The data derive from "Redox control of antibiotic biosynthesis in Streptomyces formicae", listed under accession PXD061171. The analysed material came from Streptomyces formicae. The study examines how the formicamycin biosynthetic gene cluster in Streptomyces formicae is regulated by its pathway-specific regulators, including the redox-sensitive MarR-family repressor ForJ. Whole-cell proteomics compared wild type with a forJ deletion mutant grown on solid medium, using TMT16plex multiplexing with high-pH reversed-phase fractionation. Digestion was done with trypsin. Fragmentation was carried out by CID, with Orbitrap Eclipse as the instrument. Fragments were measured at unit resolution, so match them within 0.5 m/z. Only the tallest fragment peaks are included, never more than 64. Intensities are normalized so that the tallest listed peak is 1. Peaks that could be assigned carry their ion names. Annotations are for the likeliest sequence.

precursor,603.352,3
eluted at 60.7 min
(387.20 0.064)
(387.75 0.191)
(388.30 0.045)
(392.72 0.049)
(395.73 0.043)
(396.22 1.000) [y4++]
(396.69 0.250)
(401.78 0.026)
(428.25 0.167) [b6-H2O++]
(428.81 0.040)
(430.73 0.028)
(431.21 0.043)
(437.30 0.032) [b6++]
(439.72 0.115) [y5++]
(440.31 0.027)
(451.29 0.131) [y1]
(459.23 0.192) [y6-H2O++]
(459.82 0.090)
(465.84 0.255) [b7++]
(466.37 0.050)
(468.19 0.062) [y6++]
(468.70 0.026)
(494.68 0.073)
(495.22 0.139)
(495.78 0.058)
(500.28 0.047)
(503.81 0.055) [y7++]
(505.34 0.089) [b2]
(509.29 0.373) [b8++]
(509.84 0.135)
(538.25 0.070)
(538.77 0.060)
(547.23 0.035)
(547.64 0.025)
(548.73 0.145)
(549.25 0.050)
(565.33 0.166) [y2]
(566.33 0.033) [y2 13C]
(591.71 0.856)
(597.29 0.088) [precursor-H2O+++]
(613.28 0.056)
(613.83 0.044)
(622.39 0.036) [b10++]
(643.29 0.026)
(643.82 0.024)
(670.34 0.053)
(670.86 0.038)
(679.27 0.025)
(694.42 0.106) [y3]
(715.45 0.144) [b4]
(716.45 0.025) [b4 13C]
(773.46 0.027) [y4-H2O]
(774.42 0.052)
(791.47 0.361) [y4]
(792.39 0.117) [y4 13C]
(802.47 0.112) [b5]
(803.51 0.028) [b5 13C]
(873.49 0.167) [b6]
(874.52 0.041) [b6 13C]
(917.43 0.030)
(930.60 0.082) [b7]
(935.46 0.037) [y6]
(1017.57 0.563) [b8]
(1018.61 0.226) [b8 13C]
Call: (tmtpro)-SIPISAGSPENK(tmtpro) (very strong)
Mods: a TMTpro tag on the N-terminus and a TMTpro tag on K12 | Theoretical neutral mass: 1807.0337 Da | Explained intensity: 62% | Cleavages seen: 9 of 11 | Protein's organism: Streptomyces formicae | Measured neutral mass: 1807.034 Da | Residues whose order the peaks leave open: S1-I2, P3-I4